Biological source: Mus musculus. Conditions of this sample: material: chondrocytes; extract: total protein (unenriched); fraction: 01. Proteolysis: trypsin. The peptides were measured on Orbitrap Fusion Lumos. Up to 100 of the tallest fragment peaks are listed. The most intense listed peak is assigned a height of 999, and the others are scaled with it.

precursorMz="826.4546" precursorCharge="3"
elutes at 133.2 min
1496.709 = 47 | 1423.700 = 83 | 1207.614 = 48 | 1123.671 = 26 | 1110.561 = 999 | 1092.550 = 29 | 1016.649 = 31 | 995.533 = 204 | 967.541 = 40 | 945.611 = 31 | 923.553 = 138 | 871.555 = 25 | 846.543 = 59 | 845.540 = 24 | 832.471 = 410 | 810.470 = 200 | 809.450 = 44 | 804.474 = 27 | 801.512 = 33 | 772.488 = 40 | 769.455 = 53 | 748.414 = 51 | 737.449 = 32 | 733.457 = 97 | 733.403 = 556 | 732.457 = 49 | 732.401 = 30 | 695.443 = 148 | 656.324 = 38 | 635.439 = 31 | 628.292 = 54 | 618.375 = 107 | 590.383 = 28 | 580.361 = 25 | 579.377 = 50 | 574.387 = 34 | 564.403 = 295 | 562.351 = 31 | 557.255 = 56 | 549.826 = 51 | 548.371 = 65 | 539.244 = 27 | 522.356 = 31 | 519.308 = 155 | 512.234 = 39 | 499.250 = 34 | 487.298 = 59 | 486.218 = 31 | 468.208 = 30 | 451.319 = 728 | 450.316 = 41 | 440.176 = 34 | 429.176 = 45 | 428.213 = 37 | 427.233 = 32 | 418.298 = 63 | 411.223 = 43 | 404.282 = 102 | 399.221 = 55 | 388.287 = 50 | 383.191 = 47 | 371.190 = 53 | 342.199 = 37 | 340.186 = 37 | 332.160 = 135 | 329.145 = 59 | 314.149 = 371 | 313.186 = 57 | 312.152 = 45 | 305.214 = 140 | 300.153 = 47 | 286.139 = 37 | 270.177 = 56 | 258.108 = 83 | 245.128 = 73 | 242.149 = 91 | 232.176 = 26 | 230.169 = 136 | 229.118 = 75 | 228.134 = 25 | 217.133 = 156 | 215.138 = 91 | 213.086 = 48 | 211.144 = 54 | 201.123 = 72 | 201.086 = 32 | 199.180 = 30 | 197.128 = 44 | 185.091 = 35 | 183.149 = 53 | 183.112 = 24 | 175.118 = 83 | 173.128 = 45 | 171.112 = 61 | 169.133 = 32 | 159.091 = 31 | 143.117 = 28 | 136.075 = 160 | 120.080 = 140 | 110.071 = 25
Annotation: 451.319 = y1 +K[TMTpro], 564.403 = y2 +L, 695.443 = y3 +M, 810.470 = y4 +D, 923.553 = y5 +L, 1123.671 = y7 +SI, 404.282 = b1 +[TMTpro]-V, 519.308 = b2 +D, 618.375 = b3 +V, 733.403 = b4 +D, 832.471 = b5 +V, 995.533 = b6 +Y, 1110.561 = b7 +D, 1207.614 = b8 +P, 1092.550 = b7-H2O, 1423.700 = b10-H2O, 590.383 = a3, 804.474 = a5, 967.541 = a6, 173.128 = int. SI-CO, 183.112 = int. SI-H2O, 185.091 = int. DP-CO, 201.123 = int. SI, 213.086 = int. DP, 217.133 = int. PF-CO, 229.118 = int. LD, 245.128 = int. PF, 314.149 = int. PFS-H2O, 332.160 = int. PFS, 342.199 = int. ILD, 120.080 = immonium F, 136.075 = immonium Y, 305.214 = whole tag
Hits: {"[TMTpro]-VDVDVYDPFSILDMLK[TMTpro]": "99%"}
Mods: a TMTpro tag on the N-terminus and a TMTpro tag on K16 | Formula: C102[13C]14H183N19[15N]4O33S | Calculated mass: 2476.3420 Da | Precursor mass error: -0.0 ppm | Share of listed intensity explained: 65% | Backbone bonds with an ion: 14 of 15 | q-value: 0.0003 | Stretches of unproven order: S10-I11